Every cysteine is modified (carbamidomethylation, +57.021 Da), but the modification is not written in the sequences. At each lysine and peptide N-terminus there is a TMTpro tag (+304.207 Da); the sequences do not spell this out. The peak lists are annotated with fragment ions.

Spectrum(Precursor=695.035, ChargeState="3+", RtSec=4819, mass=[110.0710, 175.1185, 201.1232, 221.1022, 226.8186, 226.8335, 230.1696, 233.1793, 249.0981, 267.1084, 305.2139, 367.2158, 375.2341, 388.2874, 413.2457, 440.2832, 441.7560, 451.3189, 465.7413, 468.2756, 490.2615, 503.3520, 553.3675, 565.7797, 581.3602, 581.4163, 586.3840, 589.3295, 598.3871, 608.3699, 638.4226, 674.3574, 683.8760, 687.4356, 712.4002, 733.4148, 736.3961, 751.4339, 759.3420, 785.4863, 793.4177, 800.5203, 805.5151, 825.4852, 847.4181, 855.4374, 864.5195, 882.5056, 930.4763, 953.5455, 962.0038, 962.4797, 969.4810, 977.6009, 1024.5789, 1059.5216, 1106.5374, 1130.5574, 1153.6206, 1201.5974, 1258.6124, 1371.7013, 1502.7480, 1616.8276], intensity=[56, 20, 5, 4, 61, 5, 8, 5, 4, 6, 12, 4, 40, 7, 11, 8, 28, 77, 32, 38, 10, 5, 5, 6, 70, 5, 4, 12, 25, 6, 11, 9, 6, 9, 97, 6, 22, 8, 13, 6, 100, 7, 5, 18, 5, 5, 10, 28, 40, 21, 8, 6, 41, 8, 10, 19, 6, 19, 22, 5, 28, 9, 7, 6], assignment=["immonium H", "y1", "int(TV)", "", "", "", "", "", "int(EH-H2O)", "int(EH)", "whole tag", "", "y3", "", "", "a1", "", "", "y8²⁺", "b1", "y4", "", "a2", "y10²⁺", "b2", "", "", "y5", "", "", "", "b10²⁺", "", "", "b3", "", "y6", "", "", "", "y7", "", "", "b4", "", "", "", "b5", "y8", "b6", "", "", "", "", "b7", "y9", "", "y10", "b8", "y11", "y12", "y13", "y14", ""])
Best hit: YLMIGAAEHGFVDTVR (confidence 99%)
Molecular formula: C88[13C]7H148N22[15N]2O26S
Observed mass: 2082.083 Da
Order taken from the database: T14-V15

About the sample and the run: The enzyme used for digestion was trypsin. Instrument for these spectra: Orbitrap Fusion Lumos.